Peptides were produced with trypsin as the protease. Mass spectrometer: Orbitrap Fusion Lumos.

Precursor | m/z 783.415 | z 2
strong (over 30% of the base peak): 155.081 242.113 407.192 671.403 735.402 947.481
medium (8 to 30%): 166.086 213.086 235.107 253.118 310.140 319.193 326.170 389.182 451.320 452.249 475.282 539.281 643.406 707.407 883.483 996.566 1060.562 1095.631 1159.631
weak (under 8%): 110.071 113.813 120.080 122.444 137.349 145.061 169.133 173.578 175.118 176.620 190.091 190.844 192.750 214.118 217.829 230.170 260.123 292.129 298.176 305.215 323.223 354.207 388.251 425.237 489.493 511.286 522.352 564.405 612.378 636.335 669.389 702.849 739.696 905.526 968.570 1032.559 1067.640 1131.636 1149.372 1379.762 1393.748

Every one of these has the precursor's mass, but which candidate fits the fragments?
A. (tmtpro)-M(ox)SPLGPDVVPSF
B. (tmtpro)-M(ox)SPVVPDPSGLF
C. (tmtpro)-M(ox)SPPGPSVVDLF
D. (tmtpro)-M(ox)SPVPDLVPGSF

Answer: D
Looking at matched b and y ions, we get 5 for A, 5 for B, 4 for C and 11 for D.

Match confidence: 0.99
Peak identities: y1 +F (166.086), y2 +S (253.118), y3 +G (310.140), y4 +P (407.192), b1 +(tmtpro)-M(ox) (452.249), b2 +S (539.281), b3 +P (636.335), b4 +V (735.402), b6 +PD (947.481), b7 +L (1060.562), b8 +V (1159.631), y2-H2O (235.107), y3-H2O (292.129), y4-H2O (389.182), b2-CH4SO (475.282), b4-CH4SO (671.403), b6-CH4SO (883.483), b7-CH4SO (996.566), b8-CH4SO (1095.631), a2 (511.286), a4 (707.407), a8 (1131.636), internal GS (145.061), internal PG (155.081), internal PD (213.086), internal PGS (242.113), internal PDL (326.170), internal VPDL (425.237), immonium F (120.080), cleaved tag (305.215)